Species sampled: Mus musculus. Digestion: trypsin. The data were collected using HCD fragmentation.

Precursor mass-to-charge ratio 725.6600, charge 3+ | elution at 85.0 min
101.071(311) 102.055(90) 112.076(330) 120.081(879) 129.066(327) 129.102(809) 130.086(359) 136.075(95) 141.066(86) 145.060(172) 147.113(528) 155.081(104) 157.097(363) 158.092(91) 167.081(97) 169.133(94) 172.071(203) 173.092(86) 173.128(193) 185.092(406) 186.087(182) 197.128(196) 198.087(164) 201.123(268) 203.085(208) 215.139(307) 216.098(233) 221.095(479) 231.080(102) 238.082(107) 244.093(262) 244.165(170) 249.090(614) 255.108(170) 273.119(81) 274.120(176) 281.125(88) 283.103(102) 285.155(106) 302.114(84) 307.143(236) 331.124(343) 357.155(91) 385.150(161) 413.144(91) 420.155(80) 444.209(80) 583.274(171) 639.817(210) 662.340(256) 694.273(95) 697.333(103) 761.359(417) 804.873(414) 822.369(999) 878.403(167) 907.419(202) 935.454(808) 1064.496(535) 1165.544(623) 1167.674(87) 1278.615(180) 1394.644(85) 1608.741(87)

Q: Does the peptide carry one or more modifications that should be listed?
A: Yes, modified as follows: oxidation on M1, carbamidomethylation on C14 and carbamidomethylation on C18.

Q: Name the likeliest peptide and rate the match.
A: M[Oxidation]TNGFSGADLTEIC[Carbamidomethyl]QRAC[Carbamidomethyl]K, 0.99

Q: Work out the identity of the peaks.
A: 101.071 [Q immonium], 102.055 [E immonium], 120.081 [F immonium], 129.066 [internal GA], 129.102 [y1-H2O+], 130.086 [y1-NH3+], 145.060 [internal SG], 147.113 [y1+], 172.071 [internal NG], 185.092 [b2-CH4SO+], 197.128 [internal LT-H2O], 198.087 [internal TN-H2O], 215.139 [internal LT], 216.098 [internal TN], 221.095 [a2+], 231.080 [b2-H2O+], 244.093 [internal GAD], 249.090 [b2+], 255.108 [internal TNG-H2O], 273.119 [internal TNG], 274.120 [internal IC[Carbamidomethyl]], 307.143 [y2+], 331.124 [internal SGAD], 420.155 [b4+], 583.274 [y9++], 639.817 [y10++], 662.340 [y5+], 697.333 [y11++], 761.359 [y13++], 804.873 [y14++], 822.369 [y6+], 878.403 [y15++], 935.454 [y7+], 1064.496 [y8+], 1165.544 [y9+], 1608.741 [y14+]